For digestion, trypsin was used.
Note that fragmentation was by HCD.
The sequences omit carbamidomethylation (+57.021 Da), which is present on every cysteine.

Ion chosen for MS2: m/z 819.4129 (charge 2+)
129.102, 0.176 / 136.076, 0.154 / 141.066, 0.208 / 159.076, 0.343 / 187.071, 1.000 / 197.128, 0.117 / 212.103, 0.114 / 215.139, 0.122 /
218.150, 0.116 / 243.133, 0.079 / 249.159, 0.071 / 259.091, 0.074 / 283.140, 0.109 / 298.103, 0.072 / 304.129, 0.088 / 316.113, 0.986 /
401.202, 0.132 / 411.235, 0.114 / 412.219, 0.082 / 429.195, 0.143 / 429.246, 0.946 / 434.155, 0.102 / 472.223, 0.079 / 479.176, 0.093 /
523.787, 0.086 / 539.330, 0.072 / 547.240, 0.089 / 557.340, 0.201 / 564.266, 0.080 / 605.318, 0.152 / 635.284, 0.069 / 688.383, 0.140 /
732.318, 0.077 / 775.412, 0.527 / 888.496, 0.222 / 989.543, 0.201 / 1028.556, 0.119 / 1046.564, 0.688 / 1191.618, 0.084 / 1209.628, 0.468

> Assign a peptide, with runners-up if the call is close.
{"GEEIYGTISMKPNAK": "confident, 99%"}

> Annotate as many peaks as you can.
129.10 y1-H2O; 136.08 imm. Y; 159.08 a2; 187.07 b2; 197.13 TI-H2O internal; 212.10 PN internal; 215.14 TI internal; 218.15 y2; 243.13 EI internal; 259.09 EE internal; 283.14 PNA internal; 298.10 b3-H2O; 316.11 b3; 401.20 a4; 411.24 y4-H2O; 412.22 y4-NH3; 429.20 b4; 429.25 y4; 523.79 y10(2+); 557.34 y5; 605.32 y11(2+); 688.38 y6; 732.32 b7-H2O; 775.41 y7; 888.50 y8; 989.54 y9; 1028.56 y10-H2O; 1046.56 y10; 1191.62 y11-H2O; 1209.63 y11

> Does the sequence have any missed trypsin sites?
It has none.